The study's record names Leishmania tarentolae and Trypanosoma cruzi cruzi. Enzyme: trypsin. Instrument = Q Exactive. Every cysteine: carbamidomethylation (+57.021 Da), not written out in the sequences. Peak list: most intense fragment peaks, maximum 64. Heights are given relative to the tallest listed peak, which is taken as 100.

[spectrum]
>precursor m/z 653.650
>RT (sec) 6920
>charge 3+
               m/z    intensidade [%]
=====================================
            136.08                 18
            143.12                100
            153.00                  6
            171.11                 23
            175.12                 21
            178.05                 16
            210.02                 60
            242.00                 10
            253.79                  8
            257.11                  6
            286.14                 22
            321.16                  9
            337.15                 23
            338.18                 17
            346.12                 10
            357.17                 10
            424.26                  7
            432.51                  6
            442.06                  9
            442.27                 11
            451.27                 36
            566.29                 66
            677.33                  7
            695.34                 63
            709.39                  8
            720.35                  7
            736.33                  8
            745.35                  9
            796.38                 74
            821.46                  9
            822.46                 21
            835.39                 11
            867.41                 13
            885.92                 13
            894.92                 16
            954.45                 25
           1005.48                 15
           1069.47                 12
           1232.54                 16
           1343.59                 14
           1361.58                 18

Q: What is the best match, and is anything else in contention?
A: GIDALKEYDSATEDIYR
Confidence: high
Other possibilities: n/a

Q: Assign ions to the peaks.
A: y1 (175.12) | y2 (338.18) | y3 (451.27) | y4 (566.29) | y5 (695.34) | y6 (796.38) | y7 (867.41) | y8 (954.45) | y9 (1069.47) | y10 (1232.54) | y11 (1361.58) | y12(2+) (745.35) | y15(2+) (894.92) | b2 (171.11) | b3 (286.14) | b4 (357.17) | b9 (1005.48) | y2-NH3 (321.16) | y5-H2O (677.33) | y11-H2O (1343.59) | y12-H2O(2+) (736.33) | y15-H2O(2+) (885.92) | b7-H2O (709.39) | a2 (143.12) | int(TED) (346.12) | int(ALKE) (442.27) | imm. Y (136.08)